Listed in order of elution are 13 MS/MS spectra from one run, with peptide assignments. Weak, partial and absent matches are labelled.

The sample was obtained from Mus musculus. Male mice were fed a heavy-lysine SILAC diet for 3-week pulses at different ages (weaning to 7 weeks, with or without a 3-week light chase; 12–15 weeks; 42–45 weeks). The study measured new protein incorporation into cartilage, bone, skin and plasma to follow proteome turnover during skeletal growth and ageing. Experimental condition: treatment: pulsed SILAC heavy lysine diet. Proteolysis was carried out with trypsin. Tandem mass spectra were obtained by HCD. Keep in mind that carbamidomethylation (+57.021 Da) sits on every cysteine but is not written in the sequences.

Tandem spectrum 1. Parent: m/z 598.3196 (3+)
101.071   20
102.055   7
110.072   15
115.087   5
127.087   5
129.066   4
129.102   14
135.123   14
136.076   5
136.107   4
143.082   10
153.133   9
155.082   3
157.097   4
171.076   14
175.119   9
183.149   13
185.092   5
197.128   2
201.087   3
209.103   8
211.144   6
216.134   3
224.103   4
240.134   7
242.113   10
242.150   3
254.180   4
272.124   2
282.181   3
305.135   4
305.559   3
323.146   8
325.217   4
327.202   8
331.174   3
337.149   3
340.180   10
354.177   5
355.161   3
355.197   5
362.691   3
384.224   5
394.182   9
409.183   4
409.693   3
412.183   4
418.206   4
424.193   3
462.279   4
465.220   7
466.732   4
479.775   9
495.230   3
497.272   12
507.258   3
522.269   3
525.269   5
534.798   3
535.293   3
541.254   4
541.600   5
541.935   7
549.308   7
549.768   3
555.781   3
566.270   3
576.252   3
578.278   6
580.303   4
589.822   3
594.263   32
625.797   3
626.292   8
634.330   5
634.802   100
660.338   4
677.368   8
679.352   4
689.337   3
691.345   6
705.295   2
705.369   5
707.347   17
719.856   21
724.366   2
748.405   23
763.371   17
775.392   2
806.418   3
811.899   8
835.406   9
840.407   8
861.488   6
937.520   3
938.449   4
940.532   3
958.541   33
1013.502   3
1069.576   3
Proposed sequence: GQHAAEIQPLAQSHATK[Label:13C(6)] (very high)
Chemical formula: C70[13C]6H123N25O25; From protein: Myoglobin (Mb, P04247); Protein positions: 81-97; Order taken from the database: G1-H3
Assigned peaks: imm(Q) 101.071 | imm(E) 102.055 | imm(H) 110.072 | y1-H2O 135.123 | y1-NH3 136.107 | y1 153.133 | y2 254.180 | internal AAE 272.124 | internal PLA 282.181 | b3-H2O 305.135 | b3 323.146 | y3 325.217 | b7²⁺ 354.177 | b4 394.182 | internal HAAE 409.183 | b8-NH3²⁺ 409.693 | b8²⁺ 418.206 | internal AQSH 424.193 | y4 462.279 | b5 465.220 | b9²⁺ 466.732 | y9²⁺ 479.775 | internal PLAQS 497.272 | y10-H2O²⁺ 534.798 | y10-NH3²⁺ 535.293 | y5 549.308 | a6 566.270 | b6-H2O 576.252 | b6 594.263 | internal PLAQSH 634.330 | y6-NH3 660.338 | y6 677.368 | a7 679.352 | b7-H2O 689.337 | b7 707.347 | y7 748.405 | b16-H2O²⁺ 811.899 | b8 835.406 | y8 861.488 | y9-H2O 940.532 | y9 958.541 | y10-NH3 1069.576

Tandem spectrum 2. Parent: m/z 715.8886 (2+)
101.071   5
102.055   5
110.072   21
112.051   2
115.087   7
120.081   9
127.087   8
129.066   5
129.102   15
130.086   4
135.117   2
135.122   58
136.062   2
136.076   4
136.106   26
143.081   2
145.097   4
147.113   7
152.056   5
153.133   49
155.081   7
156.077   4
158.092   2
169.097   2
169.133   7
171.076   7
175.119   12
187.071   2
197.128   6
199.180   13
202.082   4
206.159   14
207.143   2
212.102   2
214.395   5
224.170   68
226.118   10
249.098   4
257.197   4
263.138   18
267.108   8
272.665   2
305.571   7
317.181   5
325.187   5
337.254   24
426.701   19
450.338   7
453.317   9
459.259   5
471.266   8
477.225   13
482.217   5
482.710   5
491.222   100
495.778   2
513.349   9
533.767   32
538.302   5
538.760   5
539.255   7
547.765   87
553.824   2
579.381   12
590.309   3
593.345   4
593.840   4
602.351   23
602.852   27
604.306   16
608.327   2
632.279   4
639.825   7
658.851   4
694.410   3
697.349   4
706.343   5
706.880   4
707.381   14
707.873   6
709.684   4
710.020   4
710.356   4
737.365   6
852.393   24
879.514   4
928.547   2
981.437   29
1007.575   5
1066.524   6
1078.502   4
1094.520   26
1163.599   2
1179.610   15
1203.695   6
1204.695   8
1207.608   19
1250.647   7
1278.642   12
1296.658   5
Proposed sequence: M[Oxidation]EGQR[Label:13C(6)]VEELLAK[Label:13C(6)] (moderate)
Assigned peaks: imm(Q) 101.071 | imm(E) 102.055 | y1-H2O 135.122 | y1-NH3 136.106 | y1 153.133 | internal EG 187.071 | y2-H2O 206.159 | y2-NH3 207.143 | y2 224.170 | y3 337.254 | b7²⁺ 426.701 | y4 450.338 | b8-H2O²⁺ 482.217 | b8-NH3²⁺ 482.710 | b8²⁺ 491.222 | b9-H2O²⁺ 538.760 | b9-NH3²⁺ 539.255 | b9²⁺ 547.765 | y5 579.381 | b10²⁺ 604.306 | b11²⁺ 639.825 | p-H2O²⁺ 706.880 | p-NH3²⁺ 707.381 | b7 852.393 | b8 981.437 | a9 1066.524 | b9 1094.520 | a10 1179.610 | b10 1207.608 | a11 1250.647 | b11 1278.642

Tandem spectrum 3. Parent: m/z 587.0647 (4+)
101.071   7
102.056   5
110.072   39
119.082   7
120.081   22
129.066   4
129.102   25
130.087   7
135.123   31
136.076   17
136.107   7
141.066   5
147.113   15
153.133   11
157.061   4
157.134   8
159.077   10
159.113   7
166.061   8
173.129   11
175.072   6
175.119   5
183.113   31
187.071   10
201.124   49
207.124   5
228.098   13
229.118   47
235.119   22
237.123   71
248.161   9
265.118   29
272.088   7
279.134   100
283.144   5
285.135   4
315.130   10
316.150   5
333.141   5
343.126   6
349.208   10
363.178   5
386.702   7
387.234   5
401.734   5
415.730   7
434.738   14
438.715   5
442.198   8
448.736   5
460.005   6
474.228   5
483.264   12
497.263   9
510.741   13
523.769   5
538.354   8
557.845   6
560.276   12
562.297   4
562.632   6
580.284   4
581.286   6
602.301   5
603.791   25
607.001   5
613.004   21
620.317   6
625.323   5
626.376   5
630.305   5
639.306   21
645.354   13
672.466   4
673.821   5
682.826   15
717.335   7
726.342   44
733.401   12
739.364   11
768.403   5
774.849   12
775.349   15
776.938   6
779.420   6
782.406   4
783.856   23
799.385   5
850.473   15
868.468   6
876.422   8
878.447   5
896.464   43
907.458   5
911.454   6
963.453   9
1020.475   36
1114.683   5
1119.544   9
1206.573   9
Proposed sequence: TYFPHFDVSHGSAQVK[Label:13C(6)]GHGK[Label:13C(6)]K[Label:13C(6)] (high)
Chemical formula: C88[13C]18H155N31O29; Order taken from the database: T1-Y2, D7-S9, G11-V15, G17-K20
Assigned peaks: imm(Q) 101.071 | imm(H) 110.072 | imm(F) 120.081 | y1-H2O 135.123 | imm(Y) 136.076 | y1-NH3 136.107 | y1 153.133 | a2 237.123 | b2 265.118 | y5 538.354 | y11²⁺ 557.845 | y17³⁺ 613.004 | y12²⁺ 626.376 | y18³⁺ 645.354 | y6 672.466 | b6-H2O 775.349 | y15²⁺ 776.938 | y16²⁺ 850.473 | y11 1114.683

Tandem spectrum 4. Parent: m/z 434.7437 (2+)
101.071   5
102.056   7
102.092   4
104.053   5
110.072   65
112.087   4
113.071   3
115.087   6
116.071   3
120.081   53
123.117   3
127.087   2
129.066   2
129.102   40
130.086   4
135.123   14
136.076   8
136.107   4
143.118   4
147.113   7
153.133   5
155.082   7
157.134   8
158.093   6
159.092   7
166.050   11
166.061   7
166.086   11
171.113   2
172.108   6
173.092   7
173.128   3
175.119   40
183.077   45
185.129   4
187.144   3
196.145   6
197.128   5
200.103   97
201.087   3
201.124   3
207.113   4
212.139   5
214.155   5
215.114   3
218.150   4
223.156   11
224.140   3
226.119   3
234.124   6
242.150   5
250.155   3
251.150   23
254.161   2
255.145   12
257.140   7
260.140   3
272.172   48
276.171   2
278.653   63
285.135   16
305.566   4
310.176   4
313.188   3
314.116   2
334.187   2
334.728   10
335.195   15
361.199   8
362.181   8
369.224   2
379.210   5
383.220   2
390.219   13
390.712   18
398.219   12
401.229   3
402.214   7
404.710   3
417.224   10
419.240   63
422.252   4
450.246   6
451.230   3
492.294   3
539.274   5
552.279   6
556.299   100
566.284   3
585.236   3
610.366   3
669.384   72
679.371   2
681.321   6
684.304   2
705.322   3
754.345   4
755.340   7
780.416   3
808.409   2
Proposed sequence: AQIHFPR (very high)
Chemical formula: C40H61N13O9; Order taken from the database: A1-Q2
Assigned peaks: imm(Q) 101.071 | imm(H) 110.072 | imm(R-NH3) 112.087 | imm(F) 120.081 | y1-NH3 158.093 | a2 172.108 | y1 175.119 | b2-NH3 183.077 | b2 200.103 | internal QI-CO 214.155 | internal IH-CO 223.156 | internal QI 242.150 | internal IH 251.150 | y2-H2O 254.161 | y2-NH3 255.145 | internal HF-CO 257.140 | y2 272.172 | y4²⁺ 278.653 | internal HF 285.135 | b3 313.188 | y5²⁺ 335.195 | internal QIH 379.210 | y6-NH3²⁺ 390.712 | internal IHF 398.219 | y3-H2O 401.229 | y3-NH3 402.214 | y3 419.240 | a4 422.252 | b4 450.246 | y4-NH3 539.274 | y4 556.299 | y5 669.384 | y6-NH3 780.416

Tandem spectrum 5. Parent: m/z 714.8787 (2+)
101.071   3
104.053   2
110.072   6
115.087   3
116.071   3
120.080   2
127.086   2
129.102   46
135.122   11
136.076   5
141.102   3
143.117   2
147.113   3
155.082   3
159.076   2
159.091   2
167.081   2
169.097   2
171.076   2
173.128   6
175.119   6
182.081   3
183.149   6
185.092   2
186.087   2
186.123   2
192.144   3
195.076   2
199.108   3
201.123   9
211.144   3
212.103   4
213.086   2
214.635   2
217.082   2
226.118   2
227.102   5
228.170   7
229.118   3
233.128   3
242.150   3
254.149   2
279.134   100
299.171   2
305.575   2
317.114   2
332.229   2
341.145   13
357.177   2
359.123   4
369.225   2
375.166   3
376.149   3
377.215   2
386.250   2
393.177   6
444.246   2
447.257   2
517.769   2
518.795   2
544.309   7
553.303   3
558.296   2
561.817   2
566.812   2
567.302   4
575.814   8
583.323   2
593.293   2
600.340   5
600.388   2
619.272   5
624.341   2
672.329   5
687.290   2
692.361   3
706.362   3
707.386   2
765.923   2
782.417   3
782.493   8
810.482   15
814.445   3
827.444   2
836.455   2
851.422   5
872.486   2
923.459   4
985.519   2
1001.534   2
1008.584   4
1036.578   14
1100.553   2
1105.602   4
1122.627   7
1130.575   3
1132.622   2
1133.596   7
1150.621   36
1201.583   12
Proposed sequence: VKTDRPLPENPY (very high)
Chemical formula: C64H101N17O20; From protein: NADH dehydrogenase [ubiquinone] 1 alpha subcomplex subunit 8 (Ndufa8, Q9DCJ5); Protein positions: 131-142; Order taken from the database: V1-K2, T3-D4, R5-L7, P8-E9
Assigned peaks: imm(Y) 136.076 | y1 182.081 | internal PE-CO 199.108 | b2-NH3 211.144 | internal NP 212.103 | internal TD 217.082 | internal PE 227.102 | b2 228.170 | y2 279.134 | internal PEN 341.145 | y3-H2O 375.166 | y3-NH3 376.149 | y3 393.177 | b4 444.246 | b9²⁺ 518.795 | b10-H2O²⁺ 566.812 | b10-NH3²⁺ 567.302 | b10²⁺ 575.814 | b5-NH3 583.323 | y5 619.272 | b11²⁺ 624.341 | p-NH3²⁺ 706.362 | a7 782.493 | b7 810.482 | y8 985.519 | a9 1008.584 | b9 1036.578 | a10 1122.627 | b10-NH3 1133.596 | b10 1150.621 | y10 1201.583

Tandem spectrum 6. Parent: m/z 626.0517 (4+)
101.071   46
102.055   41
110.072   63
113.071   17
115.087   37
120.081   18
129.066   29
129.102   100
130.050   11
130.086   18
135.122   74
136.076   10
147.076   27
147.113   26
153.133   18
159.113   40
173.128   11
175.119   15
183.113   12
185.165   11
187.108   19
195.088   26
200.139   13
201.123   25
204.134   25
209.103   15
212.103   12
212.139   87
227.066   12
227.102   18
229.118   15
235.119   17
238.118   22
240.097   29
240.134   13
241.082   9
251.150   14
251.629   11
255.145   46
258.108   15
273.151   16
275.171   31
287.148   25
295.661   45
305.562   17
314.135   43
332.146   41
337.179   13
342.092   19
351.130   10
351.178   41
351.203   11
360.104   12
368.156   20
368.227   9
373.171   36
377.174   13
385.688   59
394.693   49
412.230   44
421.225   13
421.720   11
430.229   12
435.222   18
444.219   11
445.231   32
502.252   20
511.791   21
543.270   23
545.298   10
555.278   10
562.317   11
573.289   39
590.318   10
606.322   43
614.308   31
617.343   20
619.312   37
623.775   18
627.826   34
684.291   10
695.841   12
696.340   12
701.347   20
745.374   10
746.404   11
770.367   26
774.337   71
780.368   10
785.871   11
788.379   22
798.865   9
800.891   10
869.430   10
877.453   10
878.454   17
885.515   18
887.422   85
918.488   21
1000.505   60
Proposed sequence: GHHIGAQSVEDDPRILCAMHAGK as its M+2 isotope (high)
Chemical formula: C104H167N35O33S2; From protein: Nebulin (Neb, A0A571BF58); Protein positions: 4013-4035; Order taken from the database: G1-H2, V9-D12, P13-R14
Assigned peaks: imm(Q) 101.071 | imm(E) 102.055 | imm(H) 110.072 | internal GA 129.066 | y1-H2O 129.102 | y1-NH3 130.086 | y1 147.113 | y2-NH3 187.108 | b2 195.088 | internal VE-CO 201.123 | y2 204.134 | internal HA 209.103 | internal VE 229.118 | internal HI 251.150 | b5²⁺ 251.629 | y3 275.171 | b6²⁺ 287.148 | b3-H2O 314.135 | b3 332.146 | internal EDD-H2O 342.092 | b7²⁺ 351.178 | internal EDD 360.104 | b8-H2O²⁺ 385.688 | b8²⁺ 394.693 | y4 412.230 | b9-H2O²⁺ 435.222 | y8²⁺ 444.219 | b4 445.231 | b5 502.252 | y5 543.270 | a6 545.298 | b6-H2O 555.278 | b6 573.289 | y6 614.308 | b12²⁺ 623.775 | b7 701.347 | b8-H2O 770.367 | y7 774.337 | b8 788.379 | b9-H2O 869.430 | y8 887.422 | y9 1000.505

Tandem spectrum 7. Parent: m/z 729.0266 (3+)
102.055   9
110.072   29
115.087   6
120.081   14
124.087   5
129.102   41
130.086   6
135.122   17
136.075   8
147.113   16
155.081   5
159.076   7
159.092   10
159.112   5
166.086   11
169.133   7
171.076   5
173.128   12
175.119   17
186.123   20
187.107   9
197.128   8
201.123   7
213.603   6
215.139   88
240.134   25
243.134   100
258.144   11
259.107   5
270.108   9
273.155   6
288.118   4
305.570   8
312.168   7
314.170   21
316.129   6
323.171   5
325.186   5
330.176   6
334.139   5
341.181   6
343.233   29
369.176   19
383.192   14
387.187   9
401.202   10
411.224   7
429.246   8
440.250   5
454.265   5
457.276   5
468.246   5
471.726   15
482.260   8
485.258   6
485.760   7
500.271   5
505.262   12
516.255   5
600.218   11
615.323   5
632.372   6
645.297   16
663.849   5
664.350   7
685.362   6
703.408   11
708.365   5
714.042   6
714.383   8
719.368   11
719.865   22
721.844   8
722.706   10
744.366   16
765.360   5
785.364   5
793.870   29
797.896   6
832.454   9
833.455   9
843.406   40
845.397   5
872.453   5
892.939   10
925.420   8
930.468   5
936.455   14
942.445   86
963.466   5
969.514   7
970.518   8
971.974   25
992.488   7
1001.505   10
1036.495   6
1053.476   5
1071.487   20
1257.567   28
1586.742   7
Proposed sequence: IEASVVGSGKWEPCNNNPVK (very high)
Chemical formula: C94H149N27O31S; From protein: Myomesin-1 (Myom1, Q62234); Protein positions: 753-772; Order taken from the database: G9-K10, P18-V19
Assigned peaks: imm(E) 102.055 | y1-H2O 129.102 | y1-NH3 130.086 | y1 147.113 | internal AS 159.076 | imm(W) 159.092 | internal SV-CO 159.112 | internal PV-CO 169.133 | internal GK 186.123 | internal SV 187.107 | internal PV 197.128 | a2 215.139 | internal ASV-H2O 240.134 | b2 243.134 | internal ASV 258.144 | internal EAS-H2O 270.108 | internal SGK 273.155 | internal EAS 288.118 | b3 314.170 | internal WE 316.129 | internal GSGK 330.176 | y3 343.233 | b4-H2O 383.192 | internal EASV 387.187 | b4 401.202 | y4-NH3 440.250 | y4 457.276 | y8²⁺ 471.726 | b5-H2O 482.260 | b5 500.271 | internal PCNNN 600.218 | y6 685.362 | y12²⁺ 721.844 | y13²⁺ 765.360 | y14-NH3²⁺ 785.364 | y14²⁺ 793.870 | y15²⁺ 843.406 | y7 845.397 | y16²⁺ 892.939 | y8-NH3 925.420 | y17²⁺ 936.455 | y8 942.445 | y18-NH3²⁺ 963.466 | y18²⁺ 971.974 | y19²⁺ 1036.495 | y9-H2O 1053.476 | y9 1071.487 | y10 1257.567 | y14 1586.742

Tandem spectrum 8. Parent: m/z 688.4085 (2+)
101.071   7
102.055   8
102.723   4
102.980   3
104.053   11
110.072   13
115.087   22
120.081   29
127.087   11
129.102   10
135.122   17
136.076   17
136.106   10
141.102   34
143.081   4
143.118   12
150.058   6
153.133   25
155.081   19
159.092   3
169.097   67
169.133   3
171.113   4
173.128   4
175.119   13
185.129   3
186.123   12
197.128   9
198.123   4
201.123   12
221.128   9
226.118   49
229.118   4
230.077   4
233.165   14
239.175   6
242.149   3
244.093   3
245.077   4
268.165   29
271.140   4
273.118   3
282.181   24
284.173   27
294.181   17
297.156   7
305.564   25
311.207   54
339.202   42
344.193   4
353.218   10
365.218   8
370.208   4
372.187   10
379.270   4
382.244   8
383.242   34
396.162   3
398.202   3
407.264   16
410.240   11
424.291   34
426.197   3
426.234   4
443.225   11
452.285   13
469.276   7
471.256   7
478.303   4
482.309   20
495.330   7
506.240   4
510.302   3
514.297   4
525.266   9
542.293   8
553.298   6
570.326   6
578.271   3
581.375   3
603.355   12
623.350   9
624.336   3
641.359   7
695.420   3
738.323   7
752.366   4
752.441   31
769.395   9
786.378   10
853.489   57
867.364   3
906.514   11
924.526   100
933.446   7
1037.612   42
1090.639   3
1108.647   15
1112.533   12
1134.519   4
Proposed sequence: LGPALATGNVVVMK[Label:13C(6)] (very high)
Chemical formula: C55[13C]6H108N16O17S; From protein: Aldehyde dehydrogenase, mitochondrial (Aldh2, P47738); Protein positions: 198-211; Order taken from the database: L1-G2
Assigned peaks: imm(M) 104.053 | y1-H2O 135.122 | y1-NH3 136.106 | a2 143.118 | y1 153.133 | b2 171.113 | internal GPA 226.118 | b3 268.165 | internal GNV 271.140 | internal TGN 273.118 | internal PAL 282.181 | y2 284.173 | a4 311.207 | b4 339.202 | internal PALA 353.218 | internal GNVV 370.208 | internal TGNV 372.187 | y3 383.242 | a5 424.291 | b5 452.285 | y4 482.309 | y10-H2O²⁺ 510.302 | y5 581.375 | y12²⁺ 603.355 | y13-NH3²⁺ 623.350 | y6 695.420 | y7 752.441 | y8 853.489 | y9-H2O 906.514 | y9 924.526 | y10 1037.612 | y11-H2O 1090.639 | y11 1108.647

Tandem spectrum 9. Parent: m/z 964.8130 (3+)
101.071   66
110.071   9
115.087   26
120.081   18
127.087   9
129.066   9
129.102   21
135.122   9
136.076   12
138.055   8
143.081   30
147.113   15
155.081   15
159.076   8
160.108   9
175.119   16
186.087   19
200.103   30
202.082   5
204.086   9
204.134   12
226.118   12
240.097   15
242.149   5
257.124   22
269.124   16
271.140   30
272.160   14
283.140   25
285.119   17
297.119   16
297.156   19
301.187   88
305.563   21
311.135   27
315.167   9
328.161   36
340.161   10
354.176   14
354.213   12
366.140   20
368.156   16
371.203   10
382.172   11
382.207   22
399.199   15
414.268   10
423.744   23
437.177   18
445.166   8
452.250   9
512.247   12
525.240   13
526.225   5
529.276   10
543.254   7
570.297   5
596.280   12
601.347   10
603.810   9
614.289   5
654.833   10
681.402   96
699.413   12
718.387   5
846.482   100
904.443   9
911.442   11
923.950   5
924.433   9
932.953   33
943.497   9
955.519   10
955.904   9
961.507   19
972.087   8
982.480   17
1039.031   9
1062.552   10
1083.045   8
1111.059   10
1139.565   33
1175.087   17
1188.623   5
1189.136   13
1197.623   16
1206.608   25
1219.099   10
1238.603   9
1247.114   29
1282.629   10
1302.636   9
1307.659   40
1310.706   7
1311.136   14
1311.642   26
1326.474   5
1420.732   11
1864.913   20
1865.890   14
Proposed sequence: AAQGAGSAGGSLVGGSNEITGSTN[Deamidated]FRELPGK as its M+1 isotope (high)
Chemical formula: C120H195N37O46; From protein: Matrix extracellular phosphoglycoprotein (Mepe, Q8K4L6); Protein positions: 257-287; Order taken from the database: G6-S7, G10-S11, G15-E18, G21-S22
Assigned peaks: imm(Q) 101.071 | a2 115.087 | imm(F) 120.081 | internal PG-CO 127.087 | internal GA 129.066 | y1-H2O 129.102 | b2 143.081 | y1 147.113 | internal PG 155.081 | internal SA 159.076 | internal QG 186.087 | internal AQ 200.103 | internal SN 202.082 | y2 204.134 | internal AQG 257.124 | b3 271.140 | y5²⁺ 272.160 | y3 301.187 | b4-NH3 311.135 | internal GGSL 315.167 | b4 328.161 | a5 371.203 | b5-NH3 382.172 | b5 399.199 | y4 414.268 | y7²⁺ 423.744 | b7-H2O 525.240 | b7-NH3 526.225 | b7 543.254 | b8-H2O 596.280 | y11²⁺ 603.810 | b8 614.289 | y6-H2O 681.402 | y6 699.413 | y7 846.482 | y17²⁺ 904.443 | y18-H2O²⁺ 923.950 | y18-NH3²⁺ 924.433 | y18²⁺ 932.953 | y8-H2O 943.497 | y8 961.507 | y19²⁺ 982.480 | y20²⁺ 1039.031 | y9 1062.552 | y22²⁺ 1111.059 | y23²⁺ 1139.565 | y24²⁺ 1175.087 | y11 1206.608 | y26-NH3²⁺ 1238.603 | y26²⁺ 1247.114 | y27²⁺ 1282.629 | y28-NH3²⁺ 1302.636 | y12 1307.659 | y28²⁺ 1311.136 | y28²⁺+i 1311.642 | y13 1420.732 | y18 1864.913

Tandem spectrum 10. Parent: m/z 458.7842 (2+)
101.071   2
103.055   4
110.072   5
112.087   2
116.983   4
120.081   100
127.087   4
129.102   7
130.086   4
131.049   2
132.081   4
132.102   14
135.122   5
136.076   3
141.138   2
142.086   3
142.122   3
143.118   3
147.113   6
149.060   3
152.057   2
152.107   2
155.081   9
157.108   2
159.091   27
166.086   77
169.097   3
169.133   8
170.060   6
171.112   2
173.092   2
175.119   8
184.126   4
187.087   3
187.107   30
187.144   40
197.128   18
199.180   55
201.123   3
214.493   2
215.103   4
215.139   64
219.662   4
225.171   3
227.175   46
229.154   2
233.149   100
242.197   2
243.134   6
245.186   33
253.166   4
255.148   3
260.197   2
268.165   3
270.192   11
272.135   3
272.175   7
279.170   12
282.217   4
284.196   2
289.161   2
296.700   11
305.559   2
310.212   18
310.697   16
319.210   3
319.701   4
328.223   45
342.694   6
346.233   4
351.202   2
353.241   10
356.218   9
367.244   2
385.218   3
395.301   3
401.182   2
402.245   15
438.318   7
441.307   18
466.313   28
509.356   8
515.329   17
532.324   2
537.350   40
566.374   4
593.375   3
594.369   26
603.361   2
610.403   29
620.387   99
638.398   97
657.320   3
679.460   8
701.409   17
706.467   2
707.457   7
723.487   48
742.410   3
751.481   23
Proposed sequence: RLPVATIF (very high)
Chemical formula: C44H73N11O10; From protein: Glycogen [starch] synthase, muscle (Gys1, Q9Z1E4); Protein positions: 195-202; Order taken from the database: R1-L2
Assigned peaks: imm(R-NH3) 112.087 | imm(F) 120.081 | y1 166.086 | a2 242.197 | b2-NH3 253.166 | internal PVA 268.165 | b2 270.192 | y2 279.170 | internal LPV 310.212 | b6-H2O²⁺ 310.697 | b6²⁺ 319.701 | b3 367.244 | a4 438.318 | b4 466.313 | a5 509.356 | b5 537.350 | a6 610.403 | b6-H2O 620.387 | b6 638.398 | a7 723.487 | b7 751.481

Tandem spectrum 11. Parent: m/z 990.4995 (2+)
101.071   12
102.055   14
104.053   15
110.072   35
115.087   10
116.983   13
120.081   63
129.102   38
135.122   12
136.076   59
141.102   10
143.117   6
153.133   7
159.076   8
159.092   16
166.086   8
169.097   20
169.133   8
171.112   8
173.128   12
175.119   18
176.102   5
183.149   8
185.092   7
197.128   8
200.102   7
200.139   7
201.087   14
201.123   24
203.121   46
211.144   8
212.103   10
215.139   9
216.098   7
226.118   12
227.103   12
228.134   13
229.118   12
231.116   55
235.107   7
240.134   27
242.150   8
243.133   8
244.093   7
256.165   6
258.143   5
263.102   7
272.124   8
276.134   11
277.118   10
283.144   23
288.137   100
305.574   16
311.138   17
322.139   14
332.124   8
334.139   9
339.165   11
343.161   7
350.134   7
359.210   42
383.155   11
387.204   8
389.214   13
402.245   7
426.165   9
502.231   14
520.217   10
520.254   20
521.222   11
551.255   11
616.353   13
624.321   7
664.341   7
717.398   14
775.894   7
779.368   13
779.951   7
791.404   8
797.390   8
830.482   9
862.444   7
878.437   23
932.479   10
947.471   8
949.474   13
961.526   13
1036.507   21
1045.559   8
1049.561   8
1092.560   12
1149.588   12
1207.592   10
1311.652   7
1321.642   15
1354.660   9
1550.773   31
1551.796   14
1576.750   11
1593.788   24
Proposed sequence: MVGVPAAFDMMLTGR[Deamidated]NIR (high)
Chemical formula: C85H142N24O24S3; From protein: Trifunctional enzyme subunit alpha, mitochondrial (Hadha, Q8BMS1); Protein positions: 191-208; Order taken from the database: M1-V2, P5-A7, G14-R15, N16-I17
Assigned peaks: imm(M) 104.053 | imm(F) 120.081 | y1 175.119 | a2 203.121 | b2 231.116 | internal PAA 240.134 | internal VGV 256.165 | b3 288.137 | internal AFD 334.139 | a4 359.210 | b4 387.204 | y3 402.245 | internal PAAFD 502.231 | y5 616.353 | y6 717.398 | y14²⁺ 797.390 | y7 830.482 | y8 961.526 | y9 1092.560 | y10 1207.592 | y11 1354.660 | y14-NH3 1576.750 | y14 1593.788

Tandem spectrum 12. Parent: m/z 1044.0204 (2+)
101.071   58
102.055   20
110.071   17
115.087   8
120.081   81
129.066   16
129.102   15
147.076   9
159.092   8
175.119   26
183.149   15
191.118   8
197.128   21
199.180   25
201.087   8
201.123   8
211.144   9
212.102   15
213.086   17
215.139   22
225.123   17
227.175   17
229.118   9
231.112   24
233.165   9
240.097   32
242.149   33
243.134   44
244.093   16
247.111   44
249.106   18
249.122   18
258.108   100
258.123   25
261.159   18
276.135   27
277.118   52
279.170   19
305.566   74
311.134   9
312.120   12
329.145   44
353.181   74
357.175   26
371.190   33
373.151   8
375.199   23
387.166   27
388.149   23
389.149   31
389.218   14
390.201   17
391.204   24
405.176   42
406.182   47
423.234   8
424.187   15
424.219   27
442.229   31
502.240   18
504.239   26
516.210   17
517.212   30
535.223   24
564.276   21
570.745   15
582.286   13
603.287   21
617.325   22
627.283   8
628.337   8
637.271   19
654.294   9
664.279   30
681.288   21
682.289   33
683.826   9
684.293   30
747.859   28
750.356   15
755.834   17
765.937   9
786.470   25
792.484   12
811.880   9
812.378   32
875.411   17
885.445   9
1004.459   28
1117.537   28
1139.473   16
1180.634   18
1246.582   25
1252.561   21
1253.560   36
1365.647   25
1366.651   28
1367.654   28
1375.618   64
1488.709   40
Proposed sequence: ELQARIEELEEEIEAER as its M+1 isotope (low); ELQARIEELEEELEAER as its M+1 isotope (low)
Assigned peaks under the best match: imm(Q) 101.071 | a1 102.055 | y1 175.119 | a2 215.139 | b2-H2O 225.123 | b2 243.134 | b3-H2O 353.181 | b3 371.190 | y3 375.199 | b4-H2O 424.219 | b4 442.229 | y4 504.239 | y5 617.325 | y7 875.411 | y8 1004.459 | y9 1117.537 | y10 1246.582 | y11 1375.618 | y12 1488.709

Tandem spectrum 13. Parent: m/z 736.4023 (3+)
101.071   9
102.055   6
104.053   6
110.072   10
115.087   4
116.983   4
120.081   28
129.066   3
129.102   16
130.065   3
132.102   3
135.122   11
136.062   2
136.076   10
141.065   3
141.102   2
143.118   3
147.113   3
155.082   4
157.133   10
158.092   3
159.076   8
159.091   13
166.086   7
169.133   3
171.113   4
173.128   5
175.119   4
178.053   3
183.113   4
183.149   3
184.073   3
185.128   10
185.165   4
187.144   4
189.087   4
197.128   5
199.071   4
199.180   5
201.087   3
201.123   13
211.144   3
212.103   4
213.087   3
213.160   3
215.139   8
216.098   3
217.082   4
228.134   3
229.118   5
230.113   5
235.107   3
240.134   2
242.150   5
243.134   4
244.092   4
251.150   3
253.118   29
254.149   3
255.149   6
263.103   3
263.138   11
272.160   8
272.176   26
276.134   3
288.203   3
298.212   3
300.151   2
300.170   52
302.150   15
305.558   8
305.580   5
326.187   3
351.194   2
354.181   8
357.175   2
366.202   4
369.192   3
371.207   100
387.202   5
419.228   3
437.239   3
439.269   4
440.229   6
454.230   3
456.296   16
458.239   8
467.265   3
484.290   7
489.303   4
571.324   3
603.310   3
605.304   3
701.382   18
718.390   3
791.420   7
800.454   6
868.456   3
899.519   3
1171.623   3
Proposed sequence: DTTGTALRITQFVVPDLQTK as its M+3 isotope (low); DTTGTALRITQ[Deamidated]FVVPDLQTK as its M+2 isotope (very low)
Assigned peaks under the best match: imm(Q) 101.071 | imm(F) 120.081 | y1-H2O 129.102 | y1 147.113 | a2 189.087 | b2-H2O 199.071 | b2 217.082 | y6²⁺ 351.194 | y4 489.303 | y6 701.382 | y7 800.454 | y8 899.519